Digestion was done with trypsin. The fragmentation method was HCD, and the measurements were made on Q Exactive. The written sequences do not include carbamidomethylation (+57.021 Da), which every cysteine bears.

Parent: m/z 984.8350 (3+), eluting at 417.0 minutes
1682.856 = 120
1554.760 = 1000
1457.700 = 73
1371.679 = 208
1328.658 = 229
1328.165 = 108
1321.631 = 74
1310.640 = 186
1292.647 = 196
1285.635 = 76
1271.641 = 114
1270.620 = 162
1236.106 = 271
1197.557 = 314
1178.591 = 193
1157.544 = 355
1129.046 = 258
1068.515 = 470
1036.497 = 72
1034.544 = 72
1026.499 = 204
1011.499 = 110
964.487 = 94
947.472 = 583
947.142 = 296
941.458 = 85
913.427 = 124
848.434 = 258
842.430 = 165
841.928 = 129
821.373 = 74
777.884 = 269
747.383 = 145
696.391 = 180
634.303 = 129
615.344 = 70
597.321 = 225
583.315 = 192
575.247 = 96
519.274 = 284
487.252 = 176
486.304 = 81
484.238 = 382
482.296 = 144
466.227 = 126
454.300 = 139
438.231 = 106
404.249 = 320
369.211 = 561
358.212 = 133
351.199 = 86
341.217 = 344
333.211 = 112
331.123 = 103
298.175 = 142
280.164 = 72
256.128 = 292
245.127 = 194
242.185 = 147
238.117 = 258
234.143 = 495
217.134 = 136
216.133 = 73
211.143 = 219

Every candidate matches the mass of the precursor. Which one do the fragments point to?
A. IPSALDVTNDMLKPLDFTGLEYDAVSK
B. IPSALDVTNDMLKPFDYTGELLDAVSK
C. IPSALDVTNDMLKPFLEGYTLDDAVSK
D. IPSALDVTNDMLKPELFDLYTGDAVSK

C; IPSALDVTNDMLKPFLEGYTLDDAVSK. For the b and y ions, the match counts are 25 for A, 26 for B, 31 for C and 27 for D.

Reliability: 0.99
Matched peaks: 211.143 [b2+], 216.133 [y2-H2O+], 217.134 [int PF-CO], 234.143 [y2+], 238.117 [int PSA-H2O], 242.185 [int LK], 245.127 [int PF], 256.128 [int PSA], 280.164 [b3-H2O+], 298.175 [b3+], 331.123 [int TND], 333.211 [y3+], 341.217 [a4+], 351.199 [b4-H2O+], 358.212 [int PFL], 369.211 [b4+], 404.249 [y4+], 454.300 [a5+], 482.296 [b5+], 484.238 [int PSALD], 486.304 [int LKPF], 487.252 [int PFLE], 519.274 [y5+], 597.321 [b6+], 634.303 [y6+], 696.391 [b7+], 747.383 [y7+], 777.884 [y14++], 841.928 [y15++], 842.430 [y15++ isotope], 848.434 [y8+], 947.142 [y26+++], 947.472 [y26+++ isotope], 1011.499 [y9+], 1026.499 [b10+], 1068.515 [y10+], 1129.046 [y20++], 1157.544 [b11+], 1178.591 [y21++], 1197.557 [y11+], 1236.106 [y22++], 1270.620 [b12+], 1292.647 [y23++], 1310.640 [y12+], 1328.165 [y24++], 1328.658 [y24++ isotope], 1371.679 [y25++], 1457.700 [y13+], 1554.760 [y14+], 1682.856 [y15+]